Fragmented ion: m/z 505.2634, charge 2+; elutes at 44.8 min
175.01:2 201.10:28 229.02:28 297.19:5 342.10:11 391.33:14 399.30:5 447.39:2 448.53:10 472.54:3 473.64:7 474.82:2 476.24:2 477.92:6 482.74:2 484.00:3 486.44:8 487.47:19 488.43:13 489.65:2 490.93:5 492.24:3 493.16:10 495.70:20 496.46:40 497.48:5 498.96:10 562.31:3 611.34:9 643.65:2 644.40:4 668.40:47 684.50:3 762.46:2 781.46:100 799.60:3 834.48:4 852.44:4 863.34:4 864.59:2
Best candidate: DILGYEATK
Certainty: 0.99
Mods: none; Formula: C45H72N10O16; Monoisotopic mass: 1008.5128 Da; Precursor mass error: -0.5 ppm; Share of listed intensity explained: 65%; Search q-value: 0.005; Measured neutral mass: 1008.512 Da
Fragment annotation: 611.34 [y5]; 668.40 [y6]; 781.46 [y7]; 391.33 [y7²⁺]; 229.02 [b2]; 342.10 [b3]; 399.30 [b4]; 562.31 [b5]; 762.46 [b7]; 863.34 [b8]; 201.10 [a2]; 496.46 [prec-H2O²⁺]

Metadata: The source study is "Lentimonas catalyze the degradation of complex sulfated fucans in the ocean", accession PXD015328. Conditions of this sample: organism: Lentimonas sp; material: cells; extract: soluble proteins, in-gel tryptic digest. Protease: trypsin. For these measurements the instrument was LTQ Orbitrap and fragmentation was done by CID. Fragment tolerance: 0.5 m/z.